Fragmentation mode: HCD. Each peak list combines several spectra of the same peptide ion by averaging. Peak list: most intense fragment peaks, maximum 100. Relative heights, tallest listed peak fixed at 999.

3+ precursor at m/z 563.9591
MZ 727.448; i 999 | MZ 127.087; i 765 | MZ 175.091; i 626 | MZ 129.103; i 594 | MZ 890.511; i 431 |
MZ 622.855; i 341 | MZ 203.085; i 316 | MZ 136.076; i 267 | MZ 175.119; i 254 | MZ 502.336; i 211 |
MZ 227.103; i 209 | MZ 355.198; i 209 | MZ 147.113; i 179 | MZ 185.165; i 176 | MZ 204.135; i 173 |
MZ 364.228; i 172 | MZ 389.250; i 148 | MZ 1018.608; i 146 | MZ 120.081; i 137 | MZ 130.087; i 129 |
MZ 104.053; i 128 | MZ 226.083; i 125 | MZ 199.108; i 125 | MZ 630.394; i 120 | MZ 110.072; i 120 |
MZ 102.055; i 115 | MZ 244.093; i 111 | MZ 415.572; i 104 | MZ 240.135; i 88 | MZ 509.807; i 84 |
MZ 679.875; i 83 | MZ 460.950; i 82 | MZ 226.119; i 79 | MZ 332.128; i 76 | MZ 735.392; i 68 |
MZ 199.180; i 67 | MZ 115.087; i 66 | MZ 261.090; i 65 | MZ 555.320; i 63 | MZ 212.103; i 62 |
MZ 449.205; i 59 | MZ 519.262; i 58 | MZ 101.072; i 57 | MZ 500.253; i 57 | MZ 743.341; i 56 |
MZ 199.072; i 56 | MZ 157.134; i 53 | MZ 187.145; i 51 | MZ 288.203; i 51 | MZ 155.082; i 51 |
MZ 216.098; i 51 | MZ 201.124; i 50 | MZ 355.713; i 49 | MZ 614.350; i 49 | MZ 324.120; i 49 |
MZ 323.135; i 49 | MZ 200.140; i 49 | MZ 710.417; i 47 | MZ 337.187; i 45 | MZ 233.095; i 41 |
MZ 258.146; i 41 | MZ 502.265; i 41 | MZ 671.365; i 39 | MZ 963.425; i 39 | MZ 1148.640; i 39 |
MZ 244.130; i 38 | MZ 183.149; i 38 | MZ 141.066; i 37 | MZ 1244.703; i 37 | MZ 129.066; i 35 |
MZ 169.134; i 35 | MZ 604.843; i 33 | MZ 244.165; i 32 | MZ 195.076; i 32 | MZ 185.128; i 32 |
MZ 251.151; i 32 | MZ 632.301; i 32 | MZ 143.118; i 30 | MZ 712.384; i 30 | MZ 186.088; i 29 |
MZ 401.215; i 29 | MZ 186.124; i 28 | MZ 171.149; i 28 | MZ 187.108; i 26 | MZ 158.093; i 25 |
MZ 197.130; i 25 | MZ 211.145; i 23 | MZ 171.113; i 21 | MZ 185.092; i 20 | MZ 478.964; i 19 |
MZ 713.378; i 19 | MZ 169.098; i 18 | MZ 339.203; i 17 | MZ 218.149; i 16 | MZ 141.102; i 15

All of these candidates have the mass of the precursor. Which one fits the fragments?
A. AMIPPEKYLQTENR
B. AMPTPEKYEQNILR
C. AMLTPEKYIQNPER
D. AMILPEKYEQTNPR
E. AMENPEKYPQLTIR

E

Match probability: 0.99
Explained peaks:
101.072: imm Q
102.055: imm E
104.053: imm M
136.076: imm Y
158.093: y1-NH3
175.091: a2
175.119: y1
186.124: y3-H2O 2+
199.108: int. PE-CO
203.085: b2
212.103: int. NP
216.098: int. EN-CO
226.083: int. EN-H2O
226.119: int. PQ
227.103: int. PE
233.095: int. ME-CO
240.135: int. EK-H2O
244.093: int. EN
258.146: int. EK
261.090: int. ME
288.203: y2
332.128: b3
337.187: int. PEK-H2O
339.203: int. PQL
355.198: int. PEK
355.713: y6-NH3 2+
364.228: y6 2+
389.250: y3
502.265: int. YPQL
502.336: y4
509.807: y8 2+
622.855: y10 2+
630.394: y5
671.365: y11-NH3 2+
679.875: y11 2+
710.417: y6-NH3
727.448: y6
735.392: y12-H2O 2+
890.511: y7
963.425: b8
1018.608: y8
1244.703: y10